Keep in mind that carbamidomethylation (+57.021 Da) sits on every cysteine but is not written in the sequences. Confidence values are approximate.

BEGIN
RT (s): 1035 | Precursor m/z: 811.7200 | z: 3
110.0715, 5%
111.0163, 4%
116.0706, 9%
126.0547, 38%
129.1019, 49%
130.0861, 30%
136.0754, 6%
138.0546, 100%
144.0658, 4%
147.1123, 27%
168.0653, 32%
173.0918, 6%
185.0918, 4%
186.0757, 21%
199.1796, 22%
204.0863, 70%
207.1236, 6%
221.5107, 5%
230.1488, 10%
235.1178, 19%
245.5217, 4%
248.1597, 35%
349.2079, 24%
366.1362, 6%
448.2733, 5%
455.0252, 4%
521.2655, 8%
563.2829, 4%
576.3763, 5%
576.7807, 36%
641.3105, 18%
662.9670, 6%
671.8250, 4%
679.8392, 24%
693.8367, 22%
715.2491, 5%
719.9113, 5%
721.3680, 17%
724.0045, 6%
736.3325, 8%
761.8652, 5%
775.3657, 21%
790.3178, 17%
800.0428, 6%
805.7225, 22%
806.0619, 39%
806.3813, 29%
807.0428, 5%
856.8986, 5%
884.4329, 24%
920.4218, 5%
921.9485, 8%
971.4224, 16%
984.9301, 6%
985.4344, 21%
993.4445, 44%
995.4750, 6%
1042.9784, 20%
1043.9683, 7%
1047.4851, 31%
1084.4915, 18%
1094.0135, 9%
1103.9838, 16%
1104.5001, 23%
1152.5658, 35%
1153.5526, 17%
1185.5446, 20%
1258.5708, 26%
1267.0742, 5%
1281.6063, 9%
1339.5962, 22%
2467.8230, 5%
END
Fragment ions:
147.1123 → y1
248.1597 → y2
349.2079 → y3
448.2733 → y4
721.3680 → y7
884.4329 → y8
1047.4851 → y9
1281.6063 → y11
641.3105 → y11^2
1103.9838 → y18^2
736.3325 → y18^3
1152.5658 → b9
576.7807 → b9^2
693.8367 → b11^2
775.3657 → b12^2
856.8986 → b13^2
993.4445 → b16^2
1042.9784 → b17^2
129.1019 → y1-H2O
130.0861 → y1-NH3
230.1488 → y2-H2O
116.0706 → y2-NH3^2
920.4218 → b15-NH3^2
984.9301 → b16-NH3^2
1084.4915 → b18-H2O^2
199.1796 → a2
805.7225 → precursor-H2O^3
207.1236 → internal PH-CO
235.1178 → internal PH
110.0715 → Imm-H
136.0754 → Imm-Y
806.0619 → precursor-H2O^3+i
Candidate sequences:
* LISHRECQQPHYYGSEVTTK | very likely
Calculated mass: 2432.1543 Da
Precursor mass error: -6.6 ppm
Share of listed intensity explained: 51%
Protein's organism: Homo sapiens
Stretches of unproven order: S3-Q9, P10-H11, G14-E16

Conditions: Species: Homo sapiens. Sample conditions: material: urine; clinical group: healthy; extract: protein fraction (ultrafiltration retentate, digested); fraction: fraction 7-9; method: LC-MS/MS, Q Exactive. Tandem mass spectra were obtained by HCD.